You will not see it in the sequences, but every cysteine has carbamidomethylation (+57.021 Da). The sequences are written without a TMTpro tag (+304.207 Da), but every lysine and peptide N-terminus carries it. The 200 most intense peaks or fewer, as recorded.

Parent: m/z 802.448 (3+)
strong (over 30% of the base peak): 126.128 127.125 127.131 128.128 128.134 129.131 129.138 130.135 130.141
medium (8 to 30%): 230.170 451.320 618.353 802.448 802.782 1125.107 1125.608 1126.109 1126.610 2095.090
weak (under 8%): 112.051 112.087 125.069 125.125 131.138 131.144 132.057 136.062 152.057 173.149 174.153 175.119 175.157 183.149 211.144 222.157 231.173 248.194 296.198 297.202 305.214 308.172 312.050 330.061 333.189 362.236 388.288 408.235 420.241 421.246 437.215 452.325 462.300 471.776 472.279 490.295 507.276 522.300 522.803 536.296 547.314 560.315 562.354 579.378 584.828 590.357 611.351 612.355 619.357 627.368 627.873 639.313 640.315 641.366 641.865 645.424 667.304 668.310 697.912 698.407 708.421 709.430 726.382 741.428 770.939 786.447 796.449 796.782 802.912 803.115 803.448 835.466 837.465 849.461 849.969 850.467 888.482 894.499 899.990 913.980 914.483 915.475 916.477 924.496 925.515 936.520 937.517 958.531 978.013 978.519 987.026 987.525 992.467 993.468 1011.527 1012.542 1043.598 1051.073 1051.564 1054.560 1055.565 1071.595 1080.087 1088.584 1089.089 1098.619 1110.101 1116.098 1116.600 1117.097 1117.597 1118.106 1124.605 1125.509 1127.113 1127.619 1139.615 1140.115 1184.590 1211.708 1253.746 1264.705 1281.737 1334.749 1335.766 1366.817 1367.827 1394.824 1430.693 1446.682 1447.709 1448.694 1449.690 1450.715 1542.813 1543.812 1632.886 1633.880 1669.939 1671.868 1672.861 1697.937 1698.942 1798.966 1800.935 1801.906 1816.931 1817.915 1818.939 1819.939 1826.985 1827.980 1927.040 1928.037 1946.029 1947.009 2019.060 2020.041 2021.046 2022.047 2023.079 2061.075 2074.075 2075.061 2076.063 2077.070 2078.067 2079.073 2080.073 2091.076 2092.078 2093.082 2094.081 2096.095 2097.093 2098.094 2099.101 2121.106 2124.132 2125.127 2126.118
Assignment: GQGAPAREPIISSEEQK [confident]
Molecular formula: C91[13C]14H175N25[15N]4O34 | Calculated monoisotopic mass: 2404.3207 Da | Explained intensity: 73% | Bonds covered: 15 of 16 | Organism: Homo sapiens
Annotation:
ion	m/z
tag reporter	128.134
tag reporter	128.128
tag reporter	127.131
tag reporter	130.135
tag reporter	130.141
tag reporter	129.131
tag reporter	129.138
tag reporter	127.125
tag reporter	126.128
precursor 3+	802.448
precursor 3+ M+1	802.782
b4	618.353
y1	451.320
y7	1124.605
precursor 3+ M+2	803.115
tag ion	305.214
tag reporter	131.138
y6	1011.527
tag reporter	131.144
y2	579.378
b1	362.236
y3	708.421
b8-NH3	1054.560
precursor 3+ M+3	803.448
b7 2+	471.776
b4 M+1	619.357
a4	590.357
b15 2+ M+1	914.483
b2	490.295
b3	547.314
b10 2+	641.366
b15 2+	913.980
y5	924.496
y9	1334.749
b14 2+	849.461
b10 2+ M+1	641.865
y4	837.465
b7-NH3	925.515
b8-NH3 M+1	1055.565
b11 2+ M+1	698.407
b8 2+	536.296
b16 2+	978.013
y1 M+1	452.325
b11 2+	697.912
a8	1043.598
y15 2+	958.531
b8	1071.595
b14 2+ M+2	850.467
b6	786.447
precursor-H2O 3+	796.449
b12 2+	741.428
imm(R-NH3)	112.087
y3 M+1	709.430
b10	1281.737
y2-NH3	562.354
b16 2+ M+1	978.519
b14 2+ M+1	849.969
b9 2+	584.828
y13 2+	894.499
b7 2+ M+1	472.279
a2	462.300
precursor-H2O 3+ M+1	796.782
b10-NH3	1264.705
Apparently also in the isolation window: DSCPLDCK/2 at m/z 801.91, with b2 507.276, y2 611.351, b3 667.304, y3 726.382, y5 936.520, b6 992.467

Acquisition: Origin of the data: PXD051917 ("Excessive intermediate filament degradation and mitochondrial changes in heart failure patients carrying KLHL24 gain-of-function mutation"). The biological source of the sample is Homo sapiens. The proteins had been digested by trypsin. Fragmentation: HCD; instrument: Orbitrap Exploris 480.